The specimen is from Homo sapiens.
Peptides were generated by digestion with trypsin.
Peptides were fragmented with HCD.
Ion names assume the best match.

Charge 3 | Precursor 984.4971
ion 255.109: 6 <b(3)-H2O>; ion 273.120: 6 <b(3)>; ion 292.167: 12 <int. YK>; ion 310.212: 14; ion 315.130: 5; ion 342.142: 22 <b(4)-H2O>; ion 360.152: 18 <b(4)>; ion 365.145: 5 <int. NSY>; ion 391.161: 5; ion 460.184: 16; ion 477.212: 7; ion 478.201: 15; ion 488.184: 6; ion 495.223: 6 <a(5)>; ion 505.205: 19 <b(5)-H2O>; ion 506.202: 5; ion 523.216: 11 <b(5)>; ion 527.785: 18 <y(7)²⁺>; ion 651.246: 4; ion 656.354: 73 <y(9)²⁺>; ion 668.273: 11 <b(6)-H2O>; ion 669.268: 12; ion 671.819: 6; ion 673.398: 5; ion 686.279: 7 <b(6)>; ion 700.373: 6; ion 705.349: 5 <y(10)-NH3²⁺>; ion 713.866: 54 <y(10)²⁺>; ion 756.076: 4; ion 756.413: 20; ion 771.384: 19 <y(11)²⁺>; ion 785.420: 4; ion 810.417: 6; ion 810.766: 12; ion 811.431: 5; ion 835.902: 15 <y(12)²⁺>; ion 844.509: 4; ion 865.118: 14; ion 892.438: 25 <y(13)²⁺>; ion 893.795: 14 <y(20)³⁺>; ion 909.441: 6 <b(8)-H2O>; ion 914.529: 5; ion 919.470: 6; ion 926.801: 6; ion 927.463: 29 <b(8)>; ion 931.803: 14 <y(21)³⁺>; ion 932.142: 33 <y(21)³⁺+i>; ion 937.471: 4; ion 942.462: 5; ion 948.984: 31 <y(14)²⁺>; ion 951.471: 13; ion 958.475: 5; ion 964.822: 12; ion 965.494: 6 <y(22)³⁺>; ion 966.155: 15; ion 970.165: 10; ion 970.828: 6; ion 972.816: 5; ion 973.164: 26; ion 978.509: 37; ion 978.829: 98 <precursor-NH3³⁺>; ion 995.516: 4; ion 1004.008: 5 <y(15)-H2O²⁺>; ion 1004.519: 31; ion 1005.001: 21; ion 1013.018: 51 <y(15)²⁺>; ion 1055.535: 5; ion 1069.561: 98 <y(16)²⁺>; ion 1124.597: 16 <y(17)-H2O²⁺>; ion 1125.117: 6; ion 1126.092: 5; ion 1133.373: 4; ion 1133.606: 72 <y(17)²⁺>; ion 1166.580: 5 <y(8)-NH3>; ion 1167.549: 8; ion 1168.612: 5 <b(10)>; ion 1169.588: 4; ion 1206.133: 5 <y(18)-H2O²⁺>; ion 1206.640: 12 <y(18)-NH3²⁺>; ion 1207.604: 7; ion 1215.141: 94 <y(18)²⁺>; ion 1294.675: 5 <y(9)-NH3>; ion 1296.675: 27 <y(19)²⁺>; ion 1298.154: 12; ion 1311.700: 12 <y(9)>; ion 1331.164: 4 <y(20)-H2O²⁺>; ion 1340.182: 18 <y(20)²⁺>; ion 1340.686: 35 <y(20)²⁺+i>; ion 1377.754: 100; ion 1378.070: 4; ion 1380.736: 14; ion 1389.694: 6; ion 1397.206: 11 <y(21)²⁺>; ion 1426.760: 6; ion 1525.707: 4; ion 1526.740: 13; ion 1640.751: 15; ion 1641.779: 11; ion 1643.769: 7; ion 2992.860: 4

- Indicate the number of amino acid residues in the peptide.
  23 residues.

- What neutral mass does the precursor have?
  M = (m/z − 1.00728) × 3 = 2950.469 Da.

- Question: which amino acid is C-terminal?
  R = arginine.

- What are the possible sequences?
  1) GTNSYYKLQLLEDDKENRYWIFR [0.99]